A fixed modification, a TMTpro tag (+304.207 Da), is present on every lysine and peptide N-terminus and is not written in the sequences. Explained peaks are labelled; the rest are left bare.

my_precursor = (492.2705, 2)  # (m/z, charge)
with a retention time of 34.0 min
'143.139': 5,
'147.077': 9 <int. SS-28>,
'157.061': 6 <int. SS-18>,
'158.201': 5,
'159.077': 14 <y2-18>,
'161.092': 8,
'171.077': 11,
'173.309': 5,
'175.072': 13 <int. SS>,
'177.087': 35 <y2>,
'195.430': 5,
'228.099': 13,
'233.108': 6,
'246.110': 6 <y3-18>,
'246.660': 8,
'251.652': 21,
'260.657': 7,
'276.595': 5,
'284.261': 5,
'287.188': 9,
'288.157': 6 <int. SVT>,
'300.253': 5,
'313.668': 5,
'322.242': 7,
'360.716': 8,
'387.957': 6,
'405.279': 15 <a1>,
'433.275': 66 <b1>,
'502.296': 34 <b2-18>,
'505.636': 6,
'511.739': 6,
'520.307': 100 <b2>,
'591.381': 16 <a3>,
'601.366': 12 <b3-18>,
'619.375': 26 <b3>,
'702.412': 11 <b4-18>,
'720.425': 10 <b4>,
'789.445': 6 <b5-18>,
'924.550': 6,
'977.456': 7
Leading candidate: QSVTSSA - fairly confident, 95%
Modified residues: only the fixed ones; Molecular formula: C34[13C]7H71N9[15N]2O16; Calculated mass: 982.5256 Da; Precursor mass error: +0.9 ppm; Bond coverage: 5 of 6; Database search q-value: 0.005; Protein match: Nck-associated protein 1 (Nckap1, P28660); Neutral mass: 982.526 Da; Stretches of unproven order: S6-A7

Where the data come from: This one is from Mus musculus. Conditions of this sample: strain: Ts65Dn x B6C3F1 offspring; material: cerebral cortex synaptic fraction; extract: Triton-insoluble synaptic fraction. Protein digestion was performed with trypsin. Acquired on Orbitrap Fusion.